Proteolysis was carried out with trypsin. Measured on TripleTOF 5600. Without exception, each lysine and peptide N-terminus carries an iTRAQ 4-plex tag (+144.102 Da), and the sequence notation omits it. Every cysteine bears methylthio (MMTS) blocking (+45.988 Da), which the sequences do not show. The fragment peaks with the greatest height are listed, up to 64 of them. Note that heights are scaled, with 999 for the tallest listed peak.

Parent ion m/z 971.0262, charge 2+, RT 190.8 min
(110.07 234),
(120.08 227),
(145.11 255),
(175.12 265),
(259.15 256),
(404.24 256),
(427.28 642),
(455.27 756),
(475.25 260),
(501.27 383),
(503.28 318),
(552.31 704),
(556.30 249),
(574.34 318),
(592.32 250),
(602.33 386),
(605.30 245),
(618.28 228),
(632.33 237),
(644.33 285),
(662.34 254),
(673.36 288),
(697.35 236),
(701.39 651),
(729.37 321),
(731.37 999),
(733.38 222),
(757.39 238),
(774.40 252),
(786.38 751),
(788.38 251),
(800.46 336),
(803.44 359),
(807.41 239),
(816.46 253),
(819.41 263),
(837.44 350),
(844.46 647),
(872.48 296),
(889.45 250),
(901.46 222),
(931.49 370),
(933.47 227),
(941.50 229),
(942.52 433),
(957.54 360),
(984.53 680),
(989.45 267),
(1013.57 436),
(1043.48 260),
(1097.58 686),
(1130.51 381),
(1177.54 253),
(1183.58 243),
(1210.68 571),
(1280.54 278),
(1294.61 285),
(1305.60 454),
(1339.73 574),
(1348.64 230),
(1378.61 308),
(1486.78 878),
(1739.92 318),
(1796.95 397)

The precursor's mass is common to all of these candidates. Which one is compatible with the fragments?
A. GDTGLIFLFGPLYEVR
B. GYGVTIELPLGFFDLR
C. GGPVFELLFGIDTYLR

Answer C: GGPVFELLFGIDTYLR. Ion types: b and y; matched: 3 for A, 3 for B and 13 for C.

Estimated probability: 99%
Interpreted peaks: 731.37 (b6); 1486.78 (y12); 455.27 (b4); 552.31 (y4); 1097.58 (y9); 844.46 (b7); 427.28 (a4); 1339.73 (y11); 1210.68 (y10); 602.33 (b5); 957.54 (b8); 837.44 (y7); 503.28 (internal-FELL); 574.34 (a5); 1739.92 (y15); 175.12 (y1); 259.15 (b2); 145.11 (whole tag); 120.08 (immonium F)